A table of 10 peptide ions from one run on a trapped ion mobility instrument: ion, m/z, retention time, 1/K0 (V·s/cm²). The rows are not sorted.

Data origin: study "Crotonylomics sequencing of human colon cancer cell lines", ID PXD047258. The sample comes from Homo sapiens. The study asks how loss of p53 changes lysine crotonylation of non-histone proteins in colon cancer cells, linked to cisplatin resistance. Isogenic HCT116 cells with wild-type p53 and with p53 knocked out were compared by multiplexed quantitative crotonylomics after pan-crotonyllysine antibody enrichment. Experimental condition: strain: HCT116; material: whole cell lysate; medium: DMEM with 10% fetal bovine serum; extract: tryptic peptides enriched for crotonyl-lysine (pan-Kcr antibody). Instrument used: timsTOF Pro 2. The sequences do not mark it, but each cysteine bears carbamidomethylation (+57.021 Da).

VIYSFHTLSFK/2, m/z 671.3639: 35.9 min, 1/K0 0.975
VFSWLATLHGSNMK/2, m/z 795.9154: 41.5 min, 1/K0 1.095
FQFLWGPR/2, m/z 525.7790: 47.3 min, 1/K0 0.858
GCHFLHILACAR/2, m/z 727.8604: 25.5 min, 1/K0 1.021
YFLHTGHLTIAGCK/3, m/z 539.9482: 24.3 min, 1/K0 0.817
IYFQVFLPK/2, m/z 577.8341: 50.3 min, 1/K0 0.919
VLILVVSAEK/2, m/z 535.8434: 38.3 min, 1/K0 0.876
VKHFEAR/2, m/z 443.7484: 13.2 min, 1/K0 0.709
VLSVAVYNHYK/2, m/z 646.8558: 22.3 min, 1/K0 0.999
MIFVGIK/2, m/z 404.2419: 35.5 min, 1/K0 0.766